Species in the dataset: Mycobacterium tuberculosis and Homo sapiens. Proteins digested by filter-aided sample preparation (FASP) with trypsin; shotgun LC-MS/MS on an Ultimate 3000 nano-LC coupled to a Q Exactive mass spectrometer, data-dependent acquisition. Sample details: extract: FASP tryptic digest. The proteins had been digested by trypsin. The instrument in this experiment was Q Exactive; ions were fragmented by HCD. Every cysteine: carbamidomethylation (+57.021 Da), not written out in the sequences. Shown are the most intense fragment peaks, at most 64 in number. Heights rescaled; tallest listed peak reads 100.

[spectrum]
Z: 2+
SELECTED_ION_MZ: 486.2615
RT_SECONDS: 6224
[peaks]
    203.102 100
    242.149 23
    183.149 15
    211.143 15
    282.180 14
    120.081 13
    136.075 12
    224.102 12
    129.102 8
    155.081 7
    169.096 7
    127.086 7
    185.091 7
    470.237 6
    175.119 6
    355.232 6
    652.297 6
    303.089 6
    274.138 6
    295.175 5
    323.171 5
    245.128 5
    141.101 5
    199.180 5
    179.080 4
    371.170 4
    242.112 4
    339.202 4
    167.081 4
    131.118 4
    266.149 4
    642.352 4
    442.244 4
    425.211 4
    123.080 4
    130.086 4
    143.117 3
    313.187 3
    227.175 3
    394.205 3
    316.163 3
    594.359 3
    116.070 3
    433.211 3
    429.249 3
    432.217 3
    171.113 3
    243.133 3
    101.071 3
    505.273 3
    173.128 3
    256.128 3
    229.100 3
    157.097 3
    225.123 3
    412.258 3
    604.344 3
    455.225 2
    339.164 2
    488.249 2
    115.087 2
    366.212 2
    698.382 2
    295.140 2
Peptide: GPSVFPLAPS - 99%
Calculated mass: 970.5124 Da | Precursor error: -4.0 ppm | Cleavages seen: 5 of 9 | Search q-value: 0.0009 | Termini: one end was not made by the enzyme | Order taken from the database: G1-P2, V4-F5, P6-L7, P9-S10
Peak labels: 120.081 is imm(F), 127.086 is a2, 141.101 is int(AP-CO), 155.081 is b2, 169.096 is int(AP), 183.149 is int(PL-CO), 185.091 is y2-H2O, 203.102 is y2, 211.143 is int(PL), 224.102 is b3-H2O, 242.112 is b3, 245.128 is int(FP), 256.128 is y3-H2O, 274.138 is y3, 282.180 is int(PLA), 323.171 is b4-H2O, 429.249 is int(FPLA), 470.237 is b5-H2O, 488.249 is b5, 698.382 is b7